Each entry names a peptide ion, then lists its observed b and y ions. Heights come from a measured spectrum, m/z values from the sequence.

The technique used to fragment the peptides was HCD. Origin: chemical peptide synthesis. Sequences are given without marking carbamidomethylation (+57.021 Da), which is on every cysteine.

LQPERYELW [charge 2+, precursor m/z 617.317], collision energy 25
(205.097,6.6) y1
(242.150,37.2) b2
(318.181,2.9) y2
(458.730,0.7) b7^2
(496.745,27.6) y7^2
(515.272,1.1) b8^2
(560.775,0.6) y8^2
(610.287,0.1) y4
(624.346,0.3) b5
(766.388,1.2) y5
(787.410,0.4) b6
(895.431,0.6) y6
(916.452,3.8) b7
(992.484,100.0) y7
(1029.536,7.6) b8
(1120.542,0.2) y8

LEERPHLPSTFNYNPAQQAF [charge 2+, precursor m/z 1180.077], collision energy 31
(166.086,11.9) y1
(237.123,12.6) y2
(365.182,7.5) y3
(493.241,8.8) y4
(528.278,26.8) b4
(661.330,66.7) y6
(711.362,14.4) b12^2
(762.389,30.3) b6
(775.373,9.8) y7
(792.894,12.7) b13^2
(849.915,64.1) b14^2
(875.473,100.0) b7
(898.442,13.8) b15^2
(933.960,28.9) b16^2
(938.437,2.8) y8
(972.526,5.2) b8
(997.990,38.5) b17^2
(1059.014,7.3) y18^2
(1059.558,10.0) b9
(1062.019,36.3) b18^2
(1097.537,29.1) b19^2
(1160.606,3.7) b10
(1307.674,11.5) b11
(1387.628,2.6) y12
(1421.717,13.3) b12
(1484.680,10.2) y13
(1584.781,15.6) b13
(1698.823,62.5) b14
(1831.876,2.3) y16
(1866.913,9.5) b16
(1994.972,6.8) b17

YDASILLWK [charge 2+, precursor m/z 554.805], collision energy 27
(147.113,9.3) y1
(279.098,93.4) b2
(333.192,28.5) y2
(336.726,0.3) y5^2
(350.135,14.9) b3
(380.242,0.2) y6^2
(415.760,0.8) y7^2
(437.167,4.6) b4
(446.276,16.7) y3
(550.251,1.9) b5
(559.360,24.9) y4
(663.335,1.8) b6
(672.444,20.2) y5
(759.476,38.6) y6
(776.419,0.9) b7
(830.513,100.0) y7
(945.540,51.7) y8
(962.498,0.5) b8

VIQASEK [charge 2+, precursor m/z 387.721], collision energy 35
(147.113,100.0) y1
(213.160,18.2) b2
(276.155,24.2) y2
(363.187,49.5) y3
(434.225,39.1) y4
(562.283,37.5) y5
(675.367,26.2) y6